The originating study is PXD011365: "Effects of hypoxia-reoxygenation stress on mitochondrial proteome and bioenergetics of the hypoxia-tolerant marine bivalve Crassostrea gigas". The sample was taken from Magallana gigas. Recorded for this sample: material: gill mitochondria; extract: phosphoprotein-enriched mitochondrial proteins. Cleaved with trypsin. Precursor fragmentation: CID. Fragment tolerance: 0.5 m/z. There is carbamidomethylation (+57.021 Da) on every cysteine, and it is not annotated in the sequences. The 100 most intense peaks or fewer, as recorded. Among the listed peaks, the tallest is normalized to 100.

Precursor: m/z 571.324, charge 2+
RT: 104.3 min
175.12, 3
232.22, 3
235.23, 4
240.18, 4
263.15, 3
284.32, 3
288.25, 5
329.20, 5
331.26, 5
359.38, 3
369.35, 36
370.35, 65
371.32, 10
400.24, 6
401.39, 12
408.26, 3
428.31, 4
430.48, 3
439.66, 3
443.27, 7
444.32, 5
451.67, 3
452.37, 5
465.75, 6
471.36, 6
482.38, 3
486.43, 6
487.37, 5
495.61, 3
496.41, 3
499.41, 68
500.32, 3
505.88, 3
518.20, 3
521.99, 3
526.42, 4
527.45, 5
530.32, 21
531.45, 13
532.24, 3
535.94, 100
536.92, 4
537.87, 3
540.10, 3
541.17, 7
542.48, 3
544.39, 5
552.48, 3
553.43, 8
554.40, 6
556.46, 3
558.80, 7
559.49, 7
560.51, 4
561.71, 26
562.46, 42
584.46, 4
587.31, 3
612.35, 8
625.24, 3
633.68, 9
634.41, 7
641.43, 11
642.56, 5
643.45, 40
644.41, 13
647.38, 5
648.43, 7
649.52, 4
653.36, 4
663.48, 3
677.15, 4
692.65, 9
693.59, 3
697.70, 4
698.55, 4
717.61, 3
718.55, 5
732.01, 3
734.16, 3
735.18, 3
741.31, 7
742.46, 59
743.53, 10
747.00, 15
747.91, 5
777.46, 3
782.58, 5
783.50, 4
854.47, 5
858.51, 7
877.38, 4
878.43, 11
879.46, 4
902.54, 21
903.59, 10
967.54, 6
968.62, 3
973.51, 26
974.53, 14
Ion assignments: 175.12 -> y1 | 240.18 -> b3 | 288.25 -> y2 | 400.24 -> b4 | 401.39 -> y3 | 499.41 -> b5 | 500.32 -> b5 13C | 530.32 -> y4 | 535.94 -> y9++ | 562.46 -> prec-H2O++ | 612.35 -> b6 | 643.45 -> y5 | 644.41 -> y5 13C | 741.31 -> b7 | 742.46 -> y6 | 743.53 -> y6 13C | 854.47 -> b8 | 902.54 -> y7 | 903.59 -> y7 13C | 967.54 -> b9 | 968.62 -> b9 13C | 973.51 -> y8 | 974.53 -> y8 13C
Candidates:
#1 APACVLELLR	high
Modifications: only the fixed ones | Cleavages seen: 9 of 9 | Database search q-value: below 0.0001 | Neutral mass: 1140.633 Da | Order not shown by the fragments: none